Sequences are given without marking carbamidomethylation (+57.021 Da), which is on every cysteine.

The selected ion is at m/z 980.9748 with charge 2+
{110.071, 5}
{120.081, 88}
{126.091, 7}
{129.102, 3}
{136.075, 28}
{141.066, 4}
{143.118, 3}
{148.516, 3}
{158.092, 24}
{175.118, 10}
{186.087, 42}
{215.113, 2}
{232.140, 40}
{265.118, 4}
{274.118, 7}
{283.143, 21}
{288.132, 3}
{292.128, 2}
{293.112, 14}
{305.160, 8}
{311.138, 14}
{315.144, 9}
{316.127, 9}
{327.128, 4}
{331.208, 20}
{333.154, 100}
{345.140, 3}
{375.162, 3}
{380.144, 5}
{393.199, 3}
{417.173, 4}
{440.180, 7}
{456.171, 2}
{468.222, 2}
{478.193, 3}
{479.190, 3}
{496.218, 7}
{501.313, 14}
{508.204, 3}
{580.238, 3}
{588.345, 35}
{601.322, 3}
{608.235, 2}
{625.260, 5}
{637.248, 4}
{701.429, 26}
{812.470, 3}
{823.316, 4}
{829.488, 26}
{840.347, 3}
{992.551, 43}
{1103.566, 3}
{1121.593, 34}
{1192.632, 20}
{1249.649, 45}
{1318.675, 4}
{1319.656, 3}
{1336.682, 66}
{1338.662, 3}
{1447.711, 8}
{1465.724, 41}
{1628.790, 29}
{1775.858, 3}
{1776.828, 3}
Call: NAFYESGAEYQLSK[Acetyl]VGR (99%)
Mods: acetylation on K14
Intensity explained: 93%
Bonds covered: 15 of 16
Source protein: Gamma-glutamylpolyamine synthetase GlnA2 (glnA2, Q9RDS6)
Residues: 254-270
Organism: Streptomyces coelicolor
Residues whose order the peaks leave open: N1-A2
Peak annotations: 120.081 = F immonium, 126.091 = K(ac)-NH3 immonium, 136.075 = Y immonium, 143.118 = K(ac) immonium, 158.092 = a2, 175.118 = y1, 186.087 = b2, 215.113 = y2-NH3, 232.140 = y2, 265.118 = int YE-CO, 283.143 = int FY-CO, 292.128 = int YQ, 293.112 = int YE, 305.160 = a3, 311.138 = int FY, 315.144 = b3-H2O, 316.127 = b3-NH3, 331.208 = y3, 333.154 = b3, 345.140 = int ESGA, 380.144 = int YES, 440.180 = int FYE, 468.222 = a4, 479.190 = b4-NH3, 496.218 = b4, 501.313 = y4, 588.345 = y5, 608.235 = b5-NH3, 625.260 = b5, 701.429 = y6, 823.316 = b8-NH3, 829.488 = y7, 840.347 = b8, 992.551 = y8, 1121.593 = y9, 1192.632 = y10, 1249.649 = y11, 1318.675 = y12-H2O, 1319.656 = y12-NH3, 1336.682 = y12, 1447.711 = y13-H2O, 1465.724 = y13, 1628.790 = y14, 1775.858 = y15

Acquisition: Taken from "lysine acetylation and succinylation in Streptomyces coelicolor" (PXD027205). The origin of the sample is Streptomyces coelicolor. The sample: strain: M145; material: mycelium cells; medium: TSB with 50 mM glucose; time: log phase, 2 days. Protease used: trypsin. Note that the data were acquired on Q Exactive HF-X with HCD fragmentation.